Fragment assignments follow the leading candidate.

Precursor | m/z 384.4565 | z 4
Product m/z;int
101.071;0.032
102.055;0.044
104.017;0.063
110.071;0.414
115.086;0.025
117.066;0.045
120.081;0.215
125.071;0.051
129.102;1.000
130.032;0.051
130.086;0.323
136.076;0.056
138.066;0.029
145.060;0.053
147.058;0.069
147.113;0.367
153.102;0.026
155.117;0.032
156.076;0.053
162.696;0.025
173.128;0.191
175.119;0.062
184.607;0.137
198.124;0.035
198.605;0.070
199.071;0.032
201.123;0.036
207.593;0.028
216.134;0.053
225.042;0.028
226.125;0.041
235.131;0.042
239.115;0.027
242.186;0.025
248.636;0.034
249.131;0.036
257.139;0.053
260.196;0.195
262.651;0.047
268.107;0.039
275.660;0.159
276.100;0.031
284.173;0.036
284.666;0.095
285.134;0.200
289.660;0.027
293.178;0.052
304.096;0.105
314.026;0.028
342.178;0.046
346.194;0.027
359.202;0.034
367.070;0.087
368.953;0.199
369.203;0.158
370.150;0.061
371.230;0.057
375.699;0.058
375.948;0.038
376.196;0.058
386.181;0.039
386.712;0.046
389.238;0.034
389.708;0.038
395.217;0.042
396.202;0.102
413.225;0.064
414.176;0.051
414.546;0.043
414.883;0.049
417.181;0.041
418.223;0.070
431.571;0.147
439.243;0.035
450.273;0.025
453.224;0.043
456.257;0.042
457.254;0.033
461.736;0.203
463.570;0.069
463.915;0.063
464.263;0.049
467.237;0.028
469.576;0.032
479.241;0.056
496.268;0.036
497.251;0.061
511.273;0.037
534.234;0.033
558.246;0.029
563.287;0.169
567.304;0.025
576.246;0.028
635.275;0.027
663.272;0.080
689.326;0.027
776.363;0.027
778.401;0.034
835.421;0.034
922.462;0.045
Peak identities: 147.113 y1; 260.196 y2; 389.238 y3; 563.287 y4; 346.194 y5²⁺; 778.401 y6; 389.708 y6²⁺; 835.421 y7; 418.223 y7²⁺; 922.462 y8; 461.736 y8²⁺; 511.273 y9²⁺; 469.576 y12³⁺; 413.225 b3; 463.570 b12³⁺; 129.102 y1-H2O; 130.086 y1-NH3; 242.186 y2-H2O; 371.230 y3-H2O; 453.224 y8-NH3²⁺; 395.217 b3-H2O; 396.202 b3-NH3; 198.605 b3-NH3²⁺; 496.268 b4-H2O; 497.251 b4-NH3; 248.636 b4-H2O²⁺; 249.131 b4-NH3²⁺; 342.178 b6-NH3²⁺; 386.181 int FHT; 417.181 int C(pam)EI; 102.055 immonium E; 110.071 immonium H; 120.081 immonium F
ID: KFHTVSGSKC(pam)EIK
Match confidence: 0.90
PTMs: propionamide on C10 | Precursor error: -0.3 ppm | Share of listed intensity explained: 51% | Bonds covered: 11 of 12 | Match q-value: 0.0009 | Species: Homo sapiens | Observed mass: 1533.797 Da

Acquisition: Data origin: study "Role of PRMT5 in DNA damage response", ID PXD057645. The specimen is from Homo sapiens. Proteolytic enzyme: trypsin. MS instrument: Orbitrap Exploris 240 | fragmentation: HCD.